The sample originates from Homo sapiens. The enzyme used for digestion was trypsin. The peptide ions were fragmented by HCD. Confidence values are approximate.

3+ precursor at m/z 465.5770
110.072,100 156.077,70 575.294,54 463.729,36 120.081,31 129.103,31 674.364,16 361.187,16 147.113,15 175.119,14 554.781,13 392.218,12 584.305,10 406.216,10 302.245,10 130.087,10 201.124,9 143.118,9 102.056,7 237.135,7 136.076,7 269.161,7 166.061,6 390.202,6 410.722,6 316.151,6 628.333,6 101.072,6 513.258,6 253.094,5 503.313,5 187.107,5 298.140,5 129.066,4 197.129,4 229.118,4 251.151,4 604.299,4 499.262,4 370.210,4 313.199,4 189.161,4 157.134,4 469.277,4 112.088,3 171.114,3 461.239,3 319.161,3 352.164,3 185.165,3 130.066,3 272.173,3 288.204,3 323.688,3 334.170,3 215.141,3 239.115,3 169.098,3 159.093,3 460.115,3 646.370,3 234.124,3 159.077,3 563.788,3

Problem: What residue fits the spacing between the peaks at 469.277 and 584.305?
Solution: Peak-to-peak difference 115.028; matches aspartate (D), residue mass 115.027.

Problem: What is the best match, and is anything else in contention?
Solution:
  GVRFDVHDVTLH [0.99]

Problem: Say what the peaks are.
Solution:
110.072  H immonium
112.088  R-NH3 immonium
120.081  F immonium
129.103  a2
156.077  y1
197.129  internal TL-H2O
201.124  internal VT
215.141  internal TL
237.135  internal VH
251.151  y2-H2O
253.094  internal HD
269.161  y2
298.140  internal DVT-H2O
313.199  b3
316.151  internal DVT
352.164  internal DVH
361.187  y6++
370.210  y3
406.216  b7++
410.722  y7++
463.729  b8++
469.277  y4
513.258  b9++
554.781  b10-H2O++
563.788  b10++
575.294  b5
584.305  y5
646.370  a6
674.364  b6